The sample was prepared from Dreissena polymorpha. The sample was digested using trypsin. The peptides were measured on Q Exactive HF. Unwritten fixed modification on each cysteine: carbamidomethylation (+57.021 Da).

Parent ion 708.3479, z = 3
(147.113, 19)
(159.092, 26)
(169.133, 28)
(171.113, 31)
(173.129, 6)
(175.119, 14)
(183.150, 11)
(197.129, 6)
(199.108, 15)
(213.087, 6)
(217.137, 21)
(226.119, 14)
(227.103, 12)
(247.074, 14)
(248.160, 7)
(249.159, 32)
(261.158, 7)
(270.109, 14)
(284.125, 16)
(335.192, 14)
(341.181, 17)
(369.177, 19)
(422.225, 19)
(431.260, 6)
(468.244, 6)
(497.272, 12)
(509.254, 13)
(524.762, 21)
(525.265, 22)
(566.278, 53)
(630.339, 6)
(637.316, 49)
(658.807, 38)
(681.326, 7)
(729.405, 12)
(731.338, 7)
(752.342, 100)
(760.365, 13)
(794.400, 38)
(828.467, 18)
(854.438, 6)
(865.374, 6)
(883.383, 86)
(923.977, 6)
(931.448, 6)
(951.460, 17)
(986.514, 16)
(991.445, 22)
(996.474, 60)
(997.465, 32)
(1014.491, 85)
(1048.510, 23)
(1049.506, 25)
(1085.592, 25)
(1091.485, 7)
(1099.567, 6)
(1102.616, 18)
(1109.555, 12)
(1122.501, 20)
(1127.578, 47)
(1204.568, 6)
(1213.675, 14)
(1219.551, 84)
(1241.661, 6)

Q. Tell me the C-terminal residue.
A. That is lysine (K).

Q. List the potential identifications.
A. {"LPVSPNGEYGILMDAGSSSTK": "very high"}

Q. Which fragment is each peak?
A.
m/z 147.113: y1+
m/z 248.160: y2+
m/z 335.192: y3+
m/z 422.225: y4+
m/z 509.254: y5+
m/z 566.278: y6+
m/z 637.316: y7+
m/z 752.342: y8+
m/z 883.383: y9+
m/z 996.474: y10+
m/z 1109.555: y11+
m/z 794.400: b8+
m/z 1014.491: b10+
m/z 1127.578: b11+
m/z 865.374: y9-H2O+
m/z 997.465: b10-NH3+
m/z 183.150: a2+
m/z 169.133: internal PV-CO
m/z 171.113: internal GI
m/z 197.129: internal PV
m/z 247.074: internal MD

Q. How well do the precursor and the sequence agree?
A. Calc. m/z 708.3490, error -1.6 ppm.

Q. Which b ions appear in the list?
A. b8, b10 and b11.

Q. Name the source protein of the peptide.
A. Uncharacterized protein (DPMN_109762, A0A9D4KAV0), residues 18 to 38.

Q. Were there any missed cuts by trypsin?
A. No, none.